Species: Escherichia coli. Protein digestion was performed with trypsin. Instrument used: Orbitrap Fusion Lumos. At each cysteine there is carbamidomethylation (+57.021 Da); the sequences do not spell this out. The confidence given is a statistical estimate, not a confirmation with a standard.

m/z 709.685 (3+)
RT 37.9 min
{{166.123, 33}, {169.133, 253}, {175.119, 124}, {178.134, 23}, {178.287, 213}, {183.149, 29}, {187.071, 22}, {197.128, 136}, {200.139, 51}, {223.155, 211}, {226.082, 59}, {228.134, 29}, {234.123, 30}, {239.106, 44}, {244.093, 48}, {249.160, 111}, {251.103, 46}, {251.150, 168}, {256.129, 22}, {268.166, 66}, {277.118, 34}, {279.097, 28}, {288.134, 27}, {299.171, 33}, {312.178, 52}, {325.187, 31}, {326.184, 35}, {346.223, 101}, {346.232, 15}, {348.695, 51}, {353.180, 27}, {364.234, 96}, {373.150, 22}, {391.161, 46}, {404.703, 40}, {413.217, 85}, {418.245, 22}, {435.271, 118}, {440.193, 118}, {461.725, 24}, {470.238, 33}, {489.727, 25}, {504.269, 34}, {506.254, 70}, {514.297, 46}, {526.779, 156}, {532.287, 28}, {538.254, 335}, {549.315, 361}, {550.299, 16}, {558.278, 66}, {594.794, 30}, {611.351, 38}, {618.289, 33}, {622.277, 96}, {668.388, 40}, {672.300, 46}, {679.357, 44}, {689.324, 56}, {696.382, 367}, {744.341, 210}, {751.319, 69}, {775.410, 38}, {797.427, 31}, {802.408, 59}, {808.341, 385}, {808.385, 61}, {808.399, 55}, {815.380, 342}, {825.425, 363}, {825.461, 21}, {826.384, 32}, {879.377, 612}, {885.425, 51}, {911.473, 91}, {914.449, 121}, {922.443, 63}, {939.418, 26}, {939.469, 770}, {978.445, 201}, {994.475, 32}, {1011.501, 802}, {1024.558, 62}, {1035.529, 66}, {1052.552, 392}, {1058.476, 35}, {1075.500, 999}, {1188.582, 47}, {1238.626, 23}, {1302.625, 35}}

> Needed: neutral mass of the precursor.
By the relation M = (m/z − 1.00728) × 3, M is 2126.033 Da.

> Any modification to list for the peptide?
Yes, specifically oxidation on M16.

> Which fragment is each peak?
* 175.119 = y1 +R
* 312.178 = y2 +H
* 622.277 = y4 +YM(ox)
* 751.319 = y5 +E
* 808.341 = y6 +G
* 879.377 = y7 +A
* 440.193 = y7++
* 978.445 = y8 +V
* 489.727 = y8++
* 1075.500 = y9 +P
* 538.254 = y9++
* 1188.582 = y10 +L
* 594.794 = y10++
* 1302.625 = y11 +N
* 251.150 = b2 +HI
* 364.234 = b3 +L
* 435.271 = b4 +A
* 549.315 = b5 +N
* 696.382 = b6 +F
* 348.695 = b6++
* 825.425 = b7 +E
* 413.217 = b7++
* 939.469 = b8 +N
* 470.238 = b8++
* 1052.552 = b9 +L
* 526.779 = b9++
* 558.278 = y4-CH4SO
* 744.341 = y6-CH4SO
* 815.380 = y7-CH4SO
* 914.449 = y8-CH4SO
* 1011.501 = y9-CH4SO
* 1058.476 = y9-NH3
* 506.254 = y9-CH4SO++
* 1238.626 = y11-CH4SO
* 346.223 = b3-H2O
* 532.287 = b5-NH3
* 679.357 = b6-NH3
* 808.399 = b7-NH3
* 404.703 = b7-NH3++
* 922.443 = b8-NH3
* 461.725 = b8-NH3++
* 1035.529 = b9-NH3
* 223.155 = a2
* 668.388 = a6
* 797.427 = a7
* 911.473 = a8
* 1024.558 = a9
* 169.133 = internal-PV-CO
* 187.071 = internal-GE
* 197.128 = internal-PV
* 200.139 = internal-NL-CO
* 226.082 = internal-EN-H2O
* 228.134 = internal-NL
* 244.093 = internal-EN
* 268.166 = internal-PVA
* 277.118 = internal-FE
* 299.171 = internal-LAN
* 325.187 = internal-NLP
* 373.150 = internal-NFE-H2O
* 391.161 = internal-NFE

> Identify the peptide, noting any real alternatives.
HILANFENLPVAGEYM(ox)HR 99%